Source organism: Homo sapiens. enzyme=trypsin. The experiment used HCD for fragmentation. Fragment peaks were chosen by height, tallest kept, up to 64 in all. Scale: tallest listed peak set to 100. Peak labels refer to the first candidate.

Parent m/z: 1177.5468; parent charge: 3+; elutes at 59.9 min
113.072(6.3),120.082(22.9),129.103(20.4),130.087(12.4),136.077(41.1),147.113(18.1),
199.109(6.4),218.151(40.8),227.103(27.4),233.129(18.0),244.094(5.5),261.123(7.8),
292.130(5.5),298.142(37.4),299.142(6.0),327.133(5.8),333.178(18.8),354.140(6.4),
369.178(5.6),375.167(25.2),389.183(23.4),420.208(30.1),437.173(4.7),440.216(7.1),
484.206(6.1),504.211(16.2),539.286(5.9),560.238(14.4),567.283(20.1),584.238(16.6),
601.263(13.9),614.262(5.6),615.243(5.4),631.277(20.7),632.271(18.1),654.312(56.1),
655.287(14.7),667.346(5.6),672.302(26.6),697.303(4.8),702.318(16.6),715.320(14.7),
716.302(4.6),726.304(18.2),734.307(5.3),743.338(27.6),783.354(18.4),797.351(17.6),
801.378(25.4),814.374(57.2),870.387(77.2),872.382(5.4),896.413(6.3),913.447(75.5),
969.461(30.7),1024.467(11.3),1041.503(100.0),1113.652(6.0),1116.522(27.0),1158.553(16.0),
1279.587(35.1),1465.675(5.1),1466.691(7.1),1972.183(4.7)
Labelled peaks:
147.11 y(1) +K
218.15 y(2) +A
333.18 y(3) +D
420.21 y(4) +S
567.28 y(5) +F
654.31 y(6) +S
783.35 y(7) +E
870.39 y(8) +S
969.46 y(9) +V
1116.52 y(10) +F
1279.59 y(11) +Y
261.12 b(2) +[Acetyl]-AF
129.10 y(1)-H2O
130.09 y(1)-NH3
584.24 b(5)-H2O
726.30 b(7)-H2O
797.35 b(8)-H2O
896.41 b(9)-H2O
233.13 a(2)
199.11 int(PE-CO)
227.10 int(PE)
244.09 int(QD)
292.13 int(YQ)
298.14 int(PEA)
369.18 int(PEAA)
389.18 int(QPY)
440.22 int(PEAAA)
504.21 int(PYQD)
539.29 int(PEAAAV)
632.27 int(PYQDQ)
120.08 imm. F
136.08 imm. Y
Best hit: [Acetyl]-AFDPEAAAVQPYQDQTYQSVYFVSESFSDAK
Conf.: 0.90
Bonds covered: 12 of 30
Source protein: Tyrosine 3-monooxygenase (TH, P07101)
Taxon: Homo sapiens
Precursor neutral mass: 3529.619 Da
Residues whose order the peaks leave open: A1-F2, D3-V20